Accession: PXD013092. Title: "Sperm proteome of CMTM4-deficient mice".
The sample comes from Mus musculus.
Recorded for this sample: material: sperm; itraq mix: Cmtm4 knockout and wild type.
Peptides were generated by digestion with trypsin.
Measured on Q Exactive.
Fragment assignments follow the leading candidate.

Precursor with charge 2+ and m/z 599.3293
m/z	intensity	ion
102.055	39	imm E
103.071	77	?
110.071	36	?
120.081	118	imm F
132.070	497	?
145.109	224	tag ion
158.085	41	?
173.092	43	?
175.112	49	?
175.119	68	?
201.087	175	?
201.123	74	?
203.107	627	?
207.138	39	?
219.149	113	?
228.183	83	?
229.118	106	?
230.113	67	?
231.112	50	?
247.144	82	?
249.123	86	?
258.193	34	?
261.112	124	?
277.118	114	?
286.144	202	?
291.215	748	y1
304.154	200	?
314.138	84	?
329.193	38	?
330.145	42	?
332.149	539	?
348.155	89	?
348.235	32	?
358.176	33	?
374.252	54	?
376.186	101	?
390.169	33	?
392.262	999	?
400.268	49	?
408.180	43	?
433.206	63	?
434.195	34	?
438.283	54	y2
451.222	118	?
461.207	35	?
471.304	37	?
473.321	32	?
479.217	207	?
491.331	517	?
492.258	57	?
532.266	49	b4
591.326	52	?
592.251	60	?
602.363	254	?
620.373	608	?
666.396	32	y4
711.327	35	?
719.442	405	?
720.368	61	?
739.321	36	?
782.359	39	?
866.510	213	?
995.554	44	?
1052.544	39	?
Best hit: [+144.1021]-GC[+57.0215]AVVEFK[+144.1021] (confidence 90%)
PTMs: an iTRAQ 4-plex tag on the N-terminus, carbamidomethylation on C2 and an iTRAQ 4-plex tag on K8 | Chemical formula: C48[13C]6H88N12[15N]2O14S | Calculated monoisotopic mass: 1196.6467 Da | Error: -2.2 ppm | Intensity explained: 14% | Backbone bonds with an ion: 3 of 7 | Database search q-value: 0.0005 | Source protein: Heterogeneous nuclear ribonucleoprotein M (Hnrnpm, Q9D0E1) | Protein's organism: Mus musculus